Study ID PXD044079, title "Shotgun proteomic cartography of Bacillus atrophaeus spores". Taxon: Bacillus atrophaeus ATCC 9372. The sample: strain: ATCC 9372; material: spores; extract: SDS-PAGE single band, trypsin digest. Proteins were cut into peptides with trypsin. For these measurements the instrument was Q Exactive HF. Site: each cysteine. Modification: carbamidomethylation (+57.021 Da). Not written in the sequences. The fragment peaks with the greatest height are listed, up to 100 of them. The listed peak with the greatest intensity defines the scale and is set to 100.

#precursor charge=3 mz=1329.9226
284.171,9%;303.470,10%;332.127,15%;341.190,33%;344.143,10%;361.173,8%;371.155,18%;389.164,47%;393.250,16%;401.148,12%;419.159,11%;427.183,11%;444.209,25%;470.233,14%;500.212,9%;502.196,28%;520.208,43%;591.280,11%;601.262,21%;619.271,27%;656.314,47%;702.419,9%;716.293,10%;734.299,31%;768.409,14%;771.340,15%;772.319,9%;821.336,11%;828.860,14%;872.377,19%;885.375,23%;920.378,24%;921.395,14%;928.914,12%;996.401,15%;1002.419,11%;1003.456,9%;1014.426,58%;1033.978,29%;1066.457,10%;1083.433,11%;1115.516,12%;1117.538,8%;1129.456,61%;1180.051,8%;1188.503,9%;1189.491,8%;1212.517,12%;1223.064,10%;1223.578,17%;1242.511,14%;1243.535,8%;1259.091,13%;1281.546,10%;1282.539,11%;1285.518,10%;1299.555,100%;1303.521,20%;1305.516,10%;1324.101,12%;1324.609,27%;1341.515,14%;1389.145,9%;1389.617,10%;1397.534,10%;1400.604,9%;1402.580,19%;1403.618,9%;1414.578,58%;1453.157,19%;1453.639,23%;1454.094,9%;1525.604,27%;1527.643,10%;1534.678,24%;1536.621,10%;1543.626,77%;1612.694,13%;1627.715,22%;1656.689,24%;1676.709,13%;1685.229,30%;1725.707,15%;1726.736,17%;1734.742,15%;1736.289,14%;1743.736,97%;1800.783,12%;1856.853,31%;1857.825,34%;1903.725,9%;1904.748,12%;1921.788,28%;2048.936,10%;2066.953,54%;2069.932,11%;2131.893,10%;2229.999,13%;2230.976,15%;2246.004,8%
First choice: TSAEMVDWYEEMASKYPIISIEDGLDENDWEGHK [99%]
Modifications: none; Formula: C175H255N41O62S2; Calculated mass: 3986.7503 Da; Backbone bonds with an ion: 25 of 33; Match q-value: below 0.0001; From protein: Enolase (eno, A0ABN3ZFQ3); Species: Bacillus atrophaeus; Precursor neutral mass: 3986.746 Da; Order taken from the database: T1-E4, M12-A13, S14-K15, P17-I18, H33-K34
Assigned peaks:
- 284.17: y(2)
- 332.13: int. AEM
- 341.19: y(3)
- 371.16: b(4)-H2O
- 389.16: b(4)
- 419.16: int. SAEM
- 470.23: y(4)
- 502.20: b(5)-H2O
- 520.21: b(5)
- 591.28: a(6)
- 601.26: b(6)-H2O
- 619.27: b(6)
- 656.31: y(5)
- 716.29: b(7)-H2O
- 734.30: b(7)
- 771.34: y(6)
- 772.32: y(13) 2+
- 828.86: y(14) 2+
- 872.38: y(15) 2+
- 885.38: y(7)
- 920.38: b(8)
- 928.91: y(16) 2+
- 996.40: y(8)-H2O
- 1014.43: y(8)
- 1033.98: y(18) 2+
- 1066.46: b(18) 2+
- 1083.43: b(9)
- 1115.52: y(19) 2+
- 1129.46: y(9)
- 1223.06: b(21) 2+
- 1242.51: y(10)
- 1281.55: y(11)-H2O
- 1282.54: y(11)-NH3
- 1299.56: y(11)
- 1324.10: y(23) 2+
- 1324.61: y(23) 2+ M+1
- 1341.52: b(11)
- 1397.53: y(12)-NH3
- 1414.58: y(12)
- 1453.16: y(25) 2+
- 1525.60: b(13)-H2O
- 1534.68: y(26) 2+
- 1543.63: b(13)
- 1627.72: y(27) 2+
- 1656.69: y(14)
- 1676.71: y(28)-NH3 2+
- 1685.23: y(28) 2+
- 1725.71: y(15)-H2O
- 1726.74: y(15)-NH3
- 1734.74: y(29) 2+
- 1743.74: y(15)
- 1856.85: y(16)
- 1904.75: b(16)-NH3
- 1921.79: b(16)
- 2048.94: y(18)-H2O
- 2066.95: y(18)
- 2131.89: b(18)
- 2230.00: y(19)